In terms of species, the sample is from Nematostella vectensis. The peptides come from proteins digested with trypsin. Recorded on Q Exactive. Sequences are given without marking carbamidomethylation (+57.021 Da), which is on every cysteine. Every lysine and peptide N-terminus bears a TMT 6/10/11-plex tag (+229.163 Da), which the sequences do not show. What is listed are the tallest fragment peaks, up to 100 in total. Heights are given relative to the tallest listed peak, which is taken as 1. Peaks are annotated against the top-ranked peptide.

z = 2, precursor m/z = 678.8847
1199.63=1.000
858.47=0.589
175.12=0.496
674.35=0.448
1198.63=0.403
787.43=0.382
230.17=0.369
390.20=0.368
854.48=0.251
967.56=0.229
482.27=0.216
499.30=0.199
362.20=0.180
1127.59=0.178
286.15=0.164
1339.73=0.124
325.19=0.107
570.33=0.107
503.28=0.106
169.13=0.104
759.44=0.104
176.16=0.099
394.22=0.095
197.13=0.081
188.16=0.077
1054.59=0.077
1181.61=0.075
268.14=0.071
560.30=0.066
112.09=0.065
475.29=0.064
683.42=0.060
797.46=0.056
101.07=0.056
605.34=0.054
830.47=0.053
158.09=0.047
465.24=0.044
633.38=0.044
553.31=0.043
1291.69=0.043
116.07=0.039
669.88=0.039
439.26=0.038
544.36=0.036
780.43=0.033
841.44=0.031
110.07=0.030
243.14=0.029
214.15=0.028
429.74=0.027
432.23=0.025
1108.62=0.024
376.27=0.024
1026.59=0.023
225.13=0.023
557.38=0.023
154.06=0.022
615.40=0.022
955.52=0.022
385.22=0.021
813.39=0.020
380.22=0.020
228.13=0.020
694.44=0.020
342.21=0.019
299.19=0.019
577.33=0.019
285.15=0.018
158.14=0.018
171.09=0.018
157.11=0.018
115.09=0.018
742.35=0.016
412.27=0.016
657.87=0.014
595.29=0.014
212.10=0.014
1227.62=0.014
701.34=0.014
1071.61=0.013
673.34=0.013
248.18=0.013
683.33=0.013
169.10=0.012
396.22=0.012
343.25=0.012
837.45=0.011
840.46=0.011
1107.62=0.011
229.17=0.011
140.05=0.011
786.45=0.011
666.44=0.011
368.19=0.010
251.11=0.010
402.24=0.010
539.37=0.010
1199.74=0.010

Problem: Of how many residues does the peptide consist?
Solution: 10 residues in total.

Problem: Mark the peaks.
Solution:
- immonium Q, 101.07
- immonium R-17, 112.09
- y1-18, 157.11
- y1-17, 158.09
- AP internal, 169.10
- PV-28 internal, 169.13
- y1, 175.12
- PV internal, 197.13
- NL internal, 228.13
- tag ion, 230.17
- LGN internal, 285.15
- y2-17, 286.15
- PVQ internal, 325.19
- y6^2, 342.21
- a1, 362.20
- y3-17, 385.22
- b1, 390.20
- NLAP internal, 396.22
- y3, 402.24
- a2, 475.29
- y4-17, 482.27
- y4, 499.30
- b2, 503.28
- y5-17, 553.31
- b3, 560.30
- y5, 570.33
- p-18^2, 669.88
- b4, 674.35
- y6, 683.42
- a5, 759.44
- y7-17, 780.43
- b5, 787.43
- y7, 797.46
- a6, 830.47
- y8-17, 837.45
- b6-18, 840.46
- b6-17, 841.44
- y8, 854.48
- b6, 858.47
- b7, 955.52
- y9, 967.56
- a8, 1026.59
- b8, 1054.59

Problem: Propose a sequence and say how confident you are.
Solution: CLGNLAPVQR (99%)